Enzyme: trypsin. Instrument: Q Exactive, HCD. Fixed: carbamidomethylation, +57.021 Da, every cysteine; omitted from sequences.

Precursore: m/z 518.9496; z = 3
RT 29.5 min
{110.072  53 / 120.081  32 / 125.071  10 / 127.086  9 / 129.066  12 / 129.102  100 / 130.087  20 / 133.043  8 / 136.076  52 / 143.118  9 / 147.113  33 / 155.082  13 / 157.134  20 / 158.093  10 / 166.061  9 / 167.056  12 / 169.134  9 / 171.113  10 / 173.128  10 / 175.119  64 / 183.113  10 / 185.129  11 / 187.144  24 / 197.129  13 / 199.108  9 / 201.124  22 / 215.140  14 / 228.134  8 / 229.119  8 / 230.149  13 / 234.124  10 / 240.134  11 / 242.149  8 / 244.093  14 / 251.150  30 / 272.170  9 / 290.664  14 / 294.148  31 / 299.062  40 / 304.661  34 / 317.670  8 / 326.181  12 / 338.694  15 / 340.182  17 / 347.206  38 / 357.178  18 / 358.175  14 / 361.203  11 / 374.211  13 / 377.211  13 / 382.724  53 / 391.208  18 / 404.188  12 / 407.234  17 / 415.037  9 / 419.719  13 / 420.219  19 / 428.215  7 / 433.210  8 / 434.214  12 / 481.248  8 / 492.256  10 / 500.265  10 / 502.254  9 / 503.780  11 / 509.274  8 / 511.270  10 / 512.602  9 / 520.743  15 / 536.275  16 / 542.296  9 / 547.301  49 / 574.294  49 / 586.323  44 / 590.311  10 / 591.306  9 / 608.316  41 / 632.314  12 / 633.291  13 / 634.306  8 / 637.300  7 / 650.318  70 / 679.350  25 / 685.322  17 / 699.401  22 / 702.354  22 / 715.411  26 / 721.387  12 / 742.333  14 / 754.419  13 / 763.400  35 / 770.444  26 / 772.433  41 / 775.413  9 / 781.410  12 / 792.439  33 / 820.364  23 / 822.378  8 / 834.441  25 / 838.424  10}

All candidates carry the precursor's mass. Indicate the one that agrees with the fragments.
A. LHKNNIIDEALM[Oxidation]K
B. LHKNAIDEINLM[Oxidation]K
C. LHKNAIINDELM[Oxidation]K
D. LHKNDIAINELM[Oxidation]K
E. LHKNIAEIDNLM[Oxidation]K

Best fit: D

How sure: 0.99
Fragment ions:
y1	147.113
y2	294.148
y3	407.234
y4	536.275
y5	650.318
y6	763.400
y7	834.441
b2	251.150
b5	608.316
b5++	304.661
b6++	361.203
b7	792.439
y1-H2O	129.102
y1-NH3	130.087
y2-CH4SO	230.149
y5-CH4SO	586.323
y5-NH3	633.291
y6-CH4SO	699.401
y7-CH4SO	770.444
b5-H2O	590.311
b7-NH3	775.413
internal INE	357.178
internal KND	358.175
internal AINE	428.215
imm. H	110.072
Likely interfering peptide: RYNIPHGPVVGSTR (3+, m/z 518.28): y1 175.119, y4 420.219, b3 434.214, b4 547.301, y7 715.411, y8 772.433, b6 781.410